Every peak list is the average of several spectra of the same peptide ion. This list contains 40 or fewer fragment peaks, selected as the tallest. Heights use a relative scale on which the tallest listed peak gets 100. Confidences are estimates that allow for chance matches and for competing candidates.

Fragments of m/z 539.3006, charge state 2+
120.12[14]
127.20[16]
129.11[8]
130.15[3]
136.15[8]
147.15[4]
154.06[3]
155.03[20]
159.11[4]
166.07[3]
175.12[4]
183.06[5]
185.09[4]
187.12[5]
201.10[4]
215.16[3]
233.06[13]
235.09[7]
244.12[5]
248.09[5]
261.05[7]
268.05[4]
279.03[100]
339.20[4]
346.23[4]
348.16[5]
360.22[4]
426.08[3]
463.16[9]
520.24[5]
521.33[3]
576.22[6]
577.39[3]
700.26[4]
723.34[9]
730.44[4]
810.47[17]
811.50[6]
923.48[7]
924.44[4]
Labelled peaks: 120.12 -> imm F | 127.20 -> a2+ | 129.11 -> y1-H2O+ | 147.15 -> y1+ | 155.03 -> b2+ | 248.09 -> y2+ | 268.05 -> b3+ | 463.16 -> y4+ | 576.22 -> y5+ | 577.39 -> y5+ 13C | 723.34 -> y6+ | 810.47 -> y7+ | 811.50 -> y7+ 13C | 923.48 -> y8+ | 924.44 -> y8+ 13C
Top candidate: GPLSFLSQTK, probability 99%
Modifications: none
Molecular formula: C49H80N12O15
Calculated monoisotopic mass: 1076.5866 Da
Cleavages seen: 7 of 9
Order not shown by the fragments: G1-P2, S7-Q8

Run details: Sample origin: Zea mays. Fragmented by HCD. Fragment m/z values are accurate only to about 0.5.